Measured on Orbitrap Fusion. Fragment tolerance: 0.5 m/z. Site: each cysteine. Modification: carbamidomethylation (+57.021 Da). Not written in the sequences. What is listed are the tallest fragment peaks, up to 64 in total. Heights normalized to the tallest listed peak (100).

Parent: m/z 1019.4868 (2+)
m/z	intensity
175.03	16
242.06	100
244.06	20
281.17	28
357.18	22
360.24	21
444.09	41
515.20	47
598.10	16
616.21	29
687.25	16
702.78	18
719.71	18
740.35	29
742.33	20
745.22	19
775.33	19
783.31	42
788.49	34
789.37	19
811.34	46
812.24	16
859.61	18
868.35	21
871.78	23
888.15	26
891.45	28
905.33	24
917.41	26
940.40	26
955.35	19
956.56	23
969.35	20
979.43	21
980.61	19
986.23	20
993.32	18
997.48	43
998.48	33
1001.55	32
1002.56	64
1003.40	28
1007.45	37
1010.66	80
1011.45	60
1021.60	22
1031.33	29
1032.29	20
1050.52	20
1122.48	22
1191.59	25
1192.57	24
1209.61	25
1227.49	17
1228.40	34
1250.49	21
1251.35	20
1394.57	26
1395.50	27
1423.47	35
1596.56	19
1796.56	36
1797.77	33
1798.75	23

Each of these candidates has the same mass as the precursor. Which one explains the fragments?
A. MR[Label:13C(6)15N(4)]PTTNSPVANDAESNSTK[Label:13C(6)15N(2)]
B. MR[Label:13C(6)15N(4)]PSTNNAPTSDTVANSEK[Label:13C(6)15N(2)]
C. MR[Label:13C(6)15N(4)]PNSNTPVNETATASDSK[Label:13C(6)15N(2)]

MR[Label:13C(6)15N(4)]PNSNTPVNETATASDSK[Label:13C(6)15N(2)] (C).

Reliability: confident
Ion assignments:
242.06 y2+
281.17 b2-NH3+
357.18 y3+
444.09 y4+
515.20 y5+
616.21 y6+
687.25 y7+
783.31 a7+
788.49 y8+
789.37 y8+ 13C
811.34 b7+
812.24 b7+ 13C
891.45 b8-NH3+
917.41 y9+
979.43 a9+
1007.45 b9+
1010.66 prec-H2O++
1031.33 y10+
1032.29 y10+ 13C
1209.61 y12-H2O+
1227.49 y12+
1250.49 b11+
1251.35 b11+ 13C
1394.57 a13+